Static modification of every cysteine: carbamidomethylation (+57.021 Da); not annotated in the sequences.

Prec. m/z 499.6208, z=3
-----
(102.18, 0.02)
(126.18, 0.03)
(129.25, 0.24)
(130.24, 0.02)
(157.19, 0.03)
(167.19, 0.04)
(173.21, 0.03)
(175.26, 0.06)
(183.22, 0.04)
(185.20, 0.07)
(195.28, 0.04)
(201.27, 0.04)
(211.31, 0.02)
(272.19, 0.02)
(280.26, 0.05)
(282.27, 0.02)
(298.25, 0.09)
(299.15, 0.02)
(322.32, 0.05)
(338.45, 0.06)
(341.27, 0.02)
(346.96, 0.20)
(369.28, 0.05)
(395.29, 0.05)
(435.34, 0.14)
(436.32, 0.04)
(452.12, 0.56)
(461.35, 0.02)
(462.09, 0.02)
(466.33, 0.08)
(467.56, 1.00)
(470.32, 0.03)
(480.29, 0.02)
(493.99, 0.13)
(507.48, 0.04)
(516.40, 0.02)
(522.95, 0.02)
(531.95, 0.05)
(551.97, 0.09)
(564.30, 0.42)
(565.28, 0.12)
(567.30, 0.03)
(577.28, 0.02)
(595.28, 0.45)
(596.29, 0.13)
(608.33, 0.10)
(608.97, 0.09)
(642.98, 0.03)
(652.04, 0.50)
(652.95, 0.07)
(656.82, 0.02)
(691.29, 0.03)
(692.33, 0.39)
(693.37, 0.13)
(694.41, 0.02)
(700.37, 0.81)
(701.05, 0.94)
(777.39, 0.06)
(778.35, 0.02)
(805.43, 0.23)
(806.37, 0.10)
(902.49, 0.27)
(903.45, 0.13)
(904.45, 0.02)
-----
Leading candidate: PPSLAEPLKELFR [very high, 99%]
Modifications: none
Chemical formula: C70H113N17O19
Calculated monoisotopic mass: 1495.8399 Da
Mass error: +0.5 ppm
Cleavages seen: 8 of 12
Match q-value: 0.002
Neutral mass: 1495.841 Da
Termini: one end was not made by the enzyme
Residues whose order the peaks leave open: P7-K9, L11-R13
Peak labels:
167.19  a2
298.25  b6^2
346.96  b7^2 or y5^2
395.29  b4
435.34  y3
436.32  y3 13C
452.12  y7^2
466.33  b5
467.56  b9^2 or y12^3
493.99  precursor-18^3
516.40  y8^2
531.95  b10^2
551.97  y9^2
564.30  y4
565.28  y4 13C
577.28  b6-18
595.28  b6
596.29  b6 13C
608.33  y10^2
652.04  y11^2
692.33  y5 or b7
700.37  y12^2
805.43  y6 or b8
902.49  y7
903.45  y7 13C

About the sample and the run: enzyme=trypsin. The spectra were recorded with HCD fragmentation. Fragments were measured at unit resolution, so match them within 0.5 m/z.